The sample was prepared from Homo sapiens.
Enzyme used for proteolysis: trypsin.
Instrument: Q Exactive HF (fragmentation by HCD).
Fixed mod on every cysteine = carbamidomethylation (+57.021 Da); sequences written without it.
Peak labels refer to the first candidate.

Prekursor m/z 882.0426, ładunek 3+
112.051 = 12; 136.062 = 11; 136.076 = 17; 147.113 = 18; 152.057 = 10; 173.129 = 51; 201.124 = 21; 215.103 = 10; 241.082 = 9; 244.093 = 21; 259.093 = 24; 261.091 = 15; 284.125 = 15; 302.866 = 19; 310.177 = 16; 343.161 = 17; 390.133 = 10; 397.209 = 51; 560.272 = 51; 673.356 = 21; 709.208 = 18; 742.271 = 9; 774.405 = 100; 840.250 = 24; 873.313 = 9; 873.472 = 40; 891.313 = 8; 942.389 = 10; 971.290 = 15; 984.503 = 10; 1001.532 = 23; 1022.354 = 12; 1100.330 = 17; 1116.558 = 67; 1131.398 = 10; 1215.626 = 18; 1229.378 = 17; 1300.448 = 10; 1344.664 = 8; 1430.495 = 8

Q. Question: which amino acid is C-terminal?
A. Lysine (K)

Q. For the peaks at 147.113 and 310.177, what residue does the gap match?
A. The interval measures 163.064 and matches tyrosine (Y), residue mass 163.063.

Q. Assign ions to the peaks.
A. 774.405 is y6, 1116.558 is y9, 397.209 is y3, 173.129 is a2, 560.272 is y4, 873.472 is y7, 259.093 is int EE, 1001.532 is y8, 673.356 is y5, 244.093 is int DQ, 201.124 is b2, 1215.626 is y10, 147.113 is y1, 709.208 is int PGES[Phospho]EE, 343.161 is int VDQ, 136.076 is immonium Y, 310.177 is y2, 284.125 is int PGE, 261.091 is int EM, 1022.354 is b9-H2O, 215.103 is int VD, 984.503 is y8-NH3, 390.133 is int EEM, 942.389 is b9-H3PO4, 1300.448 is b11, 241.082 is int EE-H2O, 891.313 is b8-H2O, 1344.664 is y11

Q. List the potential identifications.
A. SLPGES[Phospho]EEMMEEVDQVTLYSYK
Estimated confidence: fairly high, 95%

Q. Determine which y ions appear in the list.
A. y1, y2, y3, y4, y5, y6, y7, y8, y9, y10 and y11.

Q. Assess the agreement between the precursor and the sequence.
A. The m/z calculates to 882.0409, so the error is +1.9 ppm.

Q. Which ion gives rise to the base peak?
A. The annotation at m/z 774.405 is y6, which stands for the last 6 residues (TLYSYK), charge 1+.

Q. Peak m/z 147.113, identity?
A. The identity of the m/z 147.113 peak is y1: the last residue (K), charge 1+.